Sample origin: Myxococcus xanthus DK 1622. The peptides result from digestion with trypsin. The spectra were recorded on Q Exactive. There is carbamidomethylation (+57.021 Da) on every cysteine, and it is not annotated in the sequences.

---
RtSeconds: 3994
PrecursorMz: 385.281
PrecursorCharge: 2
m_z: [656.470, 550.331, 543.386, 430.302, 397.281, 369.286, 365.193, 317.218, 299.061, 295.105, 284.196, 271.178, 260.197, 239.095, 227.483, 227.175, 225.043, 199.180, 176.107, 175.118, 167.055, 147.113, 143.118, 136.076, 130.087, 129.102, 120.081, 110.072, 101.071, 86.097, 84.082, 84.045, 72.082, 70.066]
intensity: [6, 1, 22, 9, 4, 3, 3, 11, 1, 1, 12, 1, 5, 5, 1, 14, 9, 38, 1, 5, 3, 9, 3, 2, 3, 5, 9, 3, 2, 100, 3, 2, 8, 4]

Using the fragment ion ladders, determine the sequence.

The neutral mass of the precursor (m/z 385.281, 2+) is 768.547 Da.

Series: y; read from: C-terminus; start: water plus a proton (19.018):
y1 147.113: +128.095 = K
y2 260.197: +113.084 = L/I
y3 317.218: +57.021 = G
y4 430.302: +113.084 = L/I
y5 543.386: +113.084 = L/I
y6 656.470: +113.084 = L/I
Last y -> MH+ (whole peptide): 113.08 = L/I

The peptide comes out as LIILGIK, calculated mass 768.547 Da. These steps cannot tell L from I.

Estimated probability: 0.99
Ions assigned: 84.082 imm K-NH3, 86.097 imm L/I, 129.102 y1-H2O, 130.087 y1-NH3, 147.113 y1, 199.180 a2, 227.175 b2, 260.197 y2, 284.196 ILG internal, 317.218 y3, 397.281 IILG internal, 430.302 y4, 543.386 y5, 656.470 y6